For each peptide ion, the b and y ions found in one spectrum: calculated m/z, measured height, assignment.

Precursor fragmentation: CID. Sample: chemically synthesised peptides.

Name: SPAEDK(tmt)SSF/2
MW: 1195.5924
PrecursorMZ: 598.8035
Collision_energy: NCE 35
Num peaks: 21
185.092 12 b2
253.118 13 y2
256.129 29 b3
340.150 9 y3
349.208 2 y4++
385.172 49 b4
406.721 9 y5++
429.232 97 b6++
471.243 8 y6++
472.748 47 b7++
500.199 29 b5
506.761 83 y7++
516.264 100 b8++
555.287 83 y8++
697.408 45 y4
812.435 93 y5
857.457 43 b6
941.478 55 y6
944.489 23 b7
1012.515 37 y7
1031.521 2 b8

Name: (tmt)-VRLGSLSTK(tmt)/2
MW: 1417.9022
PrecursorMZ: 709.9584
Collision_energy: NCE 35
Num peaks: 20
329.239 22 b1
376.276 73 y1
428.284 2 b6++
471.800 3 b7++
477.323 32 y2
485.340 38 b2
522.324 5 b8++
545.843 24 y8++
564.355 41 y3
598.424 8 b3
655.445 8 b4
677.440 100 y4
742.477 6 b5
764.472 14 y5
821.493 56 y6
855.561 17 b6
934.577 86 y7
942.593 14 b7
1043.641 25 b8
1090.678 10 y8

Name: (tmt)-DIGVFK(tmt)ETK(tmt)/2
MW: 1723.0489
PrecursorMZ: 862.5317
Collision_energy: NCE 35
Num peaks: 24
345.197 11 b1
376.276 5 y1
458.281 5 b2
477.323 13 y2
482.316 2 y4++
515.303 10 b3
555.850 4 y5++
559.852 2 b6++
605.384 2 y6++
606.366 7 y3
614.371 9 b4
624.374 5 b7++
633.895 7 y7++
674.897 3 b8++
690.437 100 y8++
761.440 5 b5
963.624 10 y4
1110.692 18 y5
1118.697 7 b6
1209.761 4 y6
1247.740 14 b7
1266.782 16 y7
1348.788 4 b8
1379.866 12 y8

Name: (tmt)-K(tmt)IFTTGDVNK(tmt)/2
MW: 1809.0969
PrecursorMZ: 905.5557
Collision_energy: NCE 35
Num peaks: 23
376.276 20 y1
490.319 14 y2
553.852 1 b6++
587.428 54 b1
589.387 89 y3
611.366 11 b7++
612.345 4 y9++
660.900 14 b8++
700.512 25 b2
704.414 7 y4
717.922 5 b9++
761.435 16 y5
847.581 23 b3
862.483 18 y6
948.628 10 b4
963.531 21 y7
1049.676 9 b5
1106.697 5 b6
1110.599 37 y8
1221.724 100 b7
1223.683 41 y9
1320.793 10 b8
1434.836 13 b9

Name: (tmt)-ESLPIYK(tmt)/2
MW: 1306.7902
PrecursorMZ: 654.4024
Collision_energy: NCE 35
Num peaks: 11
359.213 13 b1
375.242 1 y4++
376.276 13 y1
446.245 29 b2
539.339 20 y2
559.329 55 b3
749.476 100 y4
769.466 12 b5
862.560 9 y5
932.529 7 b6
949.592 20 y6

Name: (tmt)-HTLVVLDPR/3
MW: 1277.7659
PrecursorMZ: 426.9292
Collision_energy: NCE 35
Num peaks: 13
272.172 47 y2
291.184 3 b3++
300.179 1 y5++
340.718 6 b4++
349.713 1 y6++
390.252 10 b5++
446.795 3 b6++
500.283 2 y4
504.308 100 b7++
581.361 2 b3
599.351 3 y5
680.429 3 b4
698.420 2 y6

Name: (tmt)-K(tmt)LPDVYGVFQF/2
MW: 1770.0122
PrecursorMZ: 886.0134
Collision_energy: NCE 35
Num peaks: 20
294.145 3 y2
441.213 6 y3
506.334 8 b5++
587.428 29 b1
597.303 2 y5
616.376 49 b7++
665.910 72 b8++
700.512 20 b2
739.445 100 b9++
760.366 6 y6
803.474 71 b10++
859.435 8 y7
912.592 31 b4
1011.660 17 b5
1071.515 7 y9
1174.724 18 b6
1184.599 3 y10
1231.745 9 b7
1330.813 35 b8
1477.882 14 b9

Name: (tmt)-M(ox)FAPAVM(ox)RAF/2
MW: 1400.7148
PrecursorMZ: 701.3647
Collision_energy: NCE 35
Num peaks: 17
377.206 24 b1
393.224 7 y3
404.213 1 y7++
513.266 1 y9++
524.274 23 b2
540.260 8 y4
583.307 44 b8++
595.311 71 b3
618.825 100 b9++
639.328 20 y5
710.365 1 y6
763.401 17 b5
807.418 53 y7
862.469 37 b6
878.455 18 y8
1009.505 8 b7
1025.524 31 y9